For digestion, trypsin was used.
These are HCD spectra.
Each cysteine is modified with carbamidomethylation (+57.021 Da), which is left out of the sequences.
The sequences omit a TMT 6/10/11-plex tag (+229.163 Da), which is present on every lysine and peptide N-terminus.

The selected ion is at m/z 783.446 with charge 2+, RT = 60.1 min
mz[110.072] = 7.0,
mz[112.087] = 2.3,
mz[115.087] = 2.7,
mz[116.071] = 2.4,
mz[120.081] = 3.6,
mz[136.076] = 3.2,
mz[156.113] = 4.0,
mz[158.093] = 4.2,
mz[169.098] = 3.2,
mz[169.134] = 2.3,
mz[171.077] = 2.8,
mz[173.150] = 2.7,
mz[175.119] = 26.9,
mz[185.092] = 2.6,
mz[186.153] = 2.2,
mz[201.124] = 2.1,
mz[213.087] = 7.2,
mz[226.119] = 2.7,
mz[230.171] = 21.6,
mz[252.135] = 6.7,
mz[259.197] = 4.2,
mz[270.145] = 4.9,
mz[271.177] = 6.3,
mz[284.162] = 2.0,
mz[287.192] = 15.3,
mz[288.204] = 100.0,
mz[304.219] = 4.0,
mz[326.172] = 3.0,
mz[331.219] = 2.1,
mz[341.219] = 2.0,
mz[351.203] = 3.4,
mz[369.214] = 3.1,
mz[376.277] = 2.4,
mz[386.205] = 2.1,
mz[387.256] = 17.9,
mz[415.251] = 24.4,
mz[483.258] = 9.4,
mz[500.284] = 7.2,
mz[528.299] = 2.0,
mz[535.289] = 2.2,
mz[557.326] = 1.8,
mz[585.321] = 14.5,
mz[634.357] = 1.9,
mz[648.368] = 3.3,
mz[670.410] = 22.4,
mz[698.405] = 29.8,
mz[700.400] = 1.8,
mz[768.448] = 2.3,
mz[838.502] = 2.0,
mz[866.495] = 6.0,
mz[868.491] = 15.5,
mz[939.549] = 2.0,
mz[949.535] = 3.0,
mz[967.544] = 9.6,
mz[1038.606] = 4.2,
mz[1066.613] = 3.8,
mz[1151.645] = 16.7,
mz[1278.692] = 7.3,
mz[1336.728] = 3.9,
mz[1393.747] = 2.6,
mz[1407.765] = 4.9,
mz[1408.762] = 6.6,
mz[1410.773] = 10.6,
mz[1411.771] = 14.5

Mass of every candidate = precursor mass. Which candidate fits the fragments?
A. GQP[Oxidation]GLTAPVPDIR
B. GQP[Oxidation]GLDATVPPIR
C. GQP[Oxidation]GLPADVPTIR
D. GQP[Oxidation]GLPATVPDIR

D: GQP[Oxidation]GLPATVPDIR. Ion types: b and y; matched: 14 for A, 11 for B, 13 for C and 16 for D.

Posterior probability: 90%
Assignments: 288.204 is y2; 698.405 is b5; 175.119 is y1; 415.251 is b2; 670.410 is a5; 230.171 is tag ion; 387.256 is a2; 1151.645 is y11; 868.491 is y8; 287.192 is b1; 585.321 is b4; 967.544 is b8; 483.258 is y4-NH3; 1278.692 is b11; 213.087 is int PD; 500.284 is y4; 252.135 is int PAT-H2O; 271.177 is y2-NH3; 866.495 is b7; 270.145 is int PAT; 259.197 is a1; 158.093 is y1-NH3; 1038.606 is y10; 1066.613 is b9; 169.098 is int PA; 369.214 is int PATV; 949.535 is b8-H2O; 326.172 is int PDI; 171.077 is int P[Oxidation]G; 185.092 is int PD-CO; 112.087 is immonium R-NH3; 201.124 is int TV; 386.205 is y3-NH3; 528.299 is b3; 838.502 is a7; 939.549 is a8; 284.162 is int P[Oxidation]GL; 700.400 is y6; 557.326 is a4